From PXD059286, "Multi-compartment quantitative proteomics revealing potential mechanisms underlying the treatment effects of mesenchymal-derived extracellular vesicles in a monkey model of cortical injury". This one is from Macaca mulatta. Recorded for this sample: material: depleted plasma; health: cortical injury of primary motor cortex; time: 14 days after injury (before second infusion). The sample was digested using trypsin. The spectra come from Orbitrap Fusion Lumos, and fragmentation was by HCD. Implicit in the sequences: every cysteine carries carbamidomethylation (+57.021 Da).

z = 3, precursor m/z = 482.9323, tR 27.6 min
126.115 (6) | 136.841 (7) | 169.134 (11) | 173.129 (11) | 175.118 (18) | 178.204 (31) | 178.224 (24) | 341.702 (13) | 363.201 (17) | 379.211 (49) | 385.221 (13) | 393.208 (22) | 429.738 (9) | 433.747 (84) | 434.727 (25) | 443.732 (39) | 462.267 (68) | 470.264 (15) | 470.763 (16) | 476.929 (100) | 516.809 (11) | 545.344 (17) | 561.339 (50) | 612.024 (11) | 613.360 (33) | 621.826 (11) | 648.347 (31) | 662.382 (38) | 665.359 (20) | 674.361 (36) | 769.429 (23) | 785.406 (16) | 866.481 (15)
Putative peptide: VSSRFAHTVVTSR (almost certain)
Chemical formula: C62H103N21O19
Error: +0.8 ppm
Share of listed intensity explained: 54%
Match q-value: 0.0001
Residues the ladder does not order: S2-A6, T11-S12
Ion assignments: 476.929 [precursor-H2O^3+]; 462.267 [y4]; 561.339 [y5]; 443.732 [b8^2+]; 662.382 [y6]; 674.361 [y12^2+]; 648.347 [b6]; 434.727 [b8-H2O^2+]; 393.208 [b7^2+]; 665.359 [y12-H2O^2+]; 175.118 [y1]; 363.201 [y3]; 785.406 [b7]